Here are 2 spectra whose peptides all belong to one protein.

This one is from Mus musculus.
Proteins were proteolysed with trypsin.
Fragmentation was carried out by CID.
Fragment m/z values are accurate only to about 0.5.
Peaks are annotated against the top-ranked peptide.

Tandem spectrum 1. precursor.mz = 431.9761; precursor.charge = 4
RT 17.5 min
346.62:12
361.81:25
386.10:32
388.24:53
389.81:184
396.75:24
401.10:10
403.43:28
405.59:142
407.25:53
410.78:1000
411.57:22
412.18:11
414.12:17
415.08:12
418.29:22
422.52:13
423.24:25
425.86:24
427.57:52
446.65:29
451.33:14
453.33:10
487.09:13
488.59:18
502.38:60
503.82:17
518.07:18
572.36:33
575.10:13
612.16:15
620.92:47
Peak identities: y3 +TNR at 389.81, y9^2 at 572.36, b2 +(tmt)-SA at 388.24
Candidates, best first:
- (tmt)-SAPPHFHFGQTNR: confident

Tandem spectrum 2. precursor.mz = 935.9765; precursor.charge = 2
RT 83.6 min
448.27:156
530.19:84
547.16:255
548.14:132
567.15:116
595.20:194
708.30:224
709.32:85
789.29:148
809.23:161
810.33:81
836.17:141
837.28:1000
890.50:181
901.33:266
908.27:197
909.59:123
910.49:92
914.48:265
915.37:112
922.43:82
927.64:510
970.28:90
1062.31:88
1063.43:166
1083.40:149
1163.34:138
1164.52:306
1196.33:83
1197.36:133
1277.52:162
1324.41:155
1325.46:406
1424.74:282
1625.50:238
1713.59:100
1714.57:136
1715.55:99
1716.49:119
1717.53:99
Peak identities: y4 at 547.16, y6 +NQ at 789.29, y8 +C(cam)I at 1062.31, y9 +T at 1163.34, b1 +(tmt)-W(diox) at 448.27, b2 +F at 595.20, b3 +L at 708.30, b4 +T at 809.23, b7 +C(cam)IN at 1196.33, b8 +Q at 1324.41, y4-NH3 at 530.19, a2 at 567.15, b3+i at 709.32, b4+i at 810.33
Candidates, best first:
- (tmt)-W(diox)FLTC(cam)INQPQFR: fairly confident

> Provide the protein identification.
Elongation factor 1-gamma (Eef1g, Q9D8N0).

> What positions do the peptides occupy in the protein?
SAPPHFHFGQTNR (33-45), WFLTCINQPQFR (190-201).

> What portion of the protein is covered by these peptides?
The coverage comes to 25 of 437 residues, or 6%.